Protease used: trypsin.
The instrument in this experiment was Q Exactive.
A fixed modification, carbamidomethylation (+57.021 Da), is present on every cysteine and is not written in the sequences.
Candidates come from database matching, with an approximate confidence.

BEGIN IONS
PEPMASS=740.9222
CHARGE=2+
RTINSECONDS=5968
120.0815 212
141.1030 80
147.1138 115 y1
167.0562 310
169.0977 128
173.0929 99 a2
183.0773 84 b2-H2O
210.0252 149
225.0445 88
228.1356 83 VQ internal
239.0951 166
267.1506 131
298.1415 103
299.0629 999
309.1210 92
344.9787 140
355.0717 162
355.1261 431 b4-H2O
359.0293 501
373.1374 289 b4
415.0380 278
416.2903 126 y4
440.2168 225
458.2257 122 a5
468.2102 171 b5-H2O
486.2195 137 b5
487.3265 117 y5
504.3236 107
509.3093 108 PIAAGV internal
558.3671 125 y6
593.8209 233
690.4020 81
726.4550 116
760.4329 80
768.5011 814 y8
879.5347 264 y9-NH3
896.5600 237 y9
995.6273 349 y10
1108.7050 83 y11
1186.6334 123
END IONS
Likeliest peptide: EAGDIVQPIAAGVLK (confidence 0.99)
Chemical formula: C66H113N17O21 | Intensity explained: 45% | Bonds covered: 8 of 14 | Precursor neutral mass: 1479.830 Da | Stretches of unproven order: E1-D4, P8-I9, G12-L14